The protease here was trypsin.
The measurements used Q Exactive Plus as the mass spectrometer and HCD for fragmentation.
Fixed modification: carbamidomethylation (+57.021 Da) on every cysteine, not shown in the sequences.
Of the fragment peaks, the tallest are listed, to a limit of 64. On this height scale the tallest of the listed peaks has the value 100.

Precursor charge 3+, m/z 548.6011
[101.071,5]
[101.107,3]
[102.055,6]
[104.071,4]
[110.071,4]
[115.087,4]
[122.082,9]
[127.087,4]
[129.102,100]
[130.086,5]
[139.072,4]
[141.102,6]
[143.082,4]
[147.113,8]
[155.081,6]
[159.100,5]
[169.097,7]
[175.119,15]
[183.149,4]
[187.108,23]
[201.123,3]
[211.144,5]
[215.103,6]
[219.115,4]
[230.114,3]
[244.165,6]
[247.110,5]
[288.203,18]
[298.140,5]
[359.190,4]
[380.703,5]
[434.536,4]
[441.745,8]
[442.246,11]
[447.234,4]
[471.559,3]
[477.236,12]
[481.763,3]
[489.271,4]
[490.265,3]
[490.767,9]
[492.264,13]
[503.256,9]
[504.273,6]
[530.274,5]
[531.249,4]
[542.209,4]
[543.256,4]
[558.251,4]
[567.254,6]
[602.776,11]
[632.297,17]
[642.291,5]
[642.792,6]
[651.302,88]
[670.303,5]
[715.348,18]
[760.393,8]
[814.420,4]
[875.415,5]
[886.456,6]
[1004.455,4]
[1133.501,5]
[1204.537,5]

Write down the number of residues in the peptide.
Residues: 14.

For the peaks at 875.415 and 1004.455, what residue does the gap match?
The two peaks differ by 129.040; this matches glutamate (E), residue mass 129.043.

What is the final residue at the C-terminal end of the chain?
It is arginine (R).

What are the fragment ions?
175.12 = y1 +R, 503.26 = y4 +EQA, 632.30 = y5 +E, 760.39 = y6 +K, 380.70 = y6^2+, 875.42 = y7 +D, 1004.46 = y8 +E, 1133.50 = y9 +E, 567.25 = y9^2+, 1204.54 = y10 +A, 602.78 = y10^2+, 651.30 = y11^2+ +P, 434.54 = y11^3+, 715.35 = y12^2+ +K, 477.24 = y12^3+, 215.10 = b2 +DV, 558.25 = y9-H2O^2+, 642.29 = y11-H2O^2+, 642.79 = y11-NH3^2+, 187.11 = a2, 141.10 = PA-CO internal, 169.10 = PA internal, 298.14 = PAE internal, 542.21 = PAEED internal, 670.30 = PAEEDK internal, 101.07 = immonium Q, 101.11 = immonium K, 102.06 = immonium E

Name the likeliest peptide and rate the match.
DVKPAEEDKEEQAR (confidence 99%)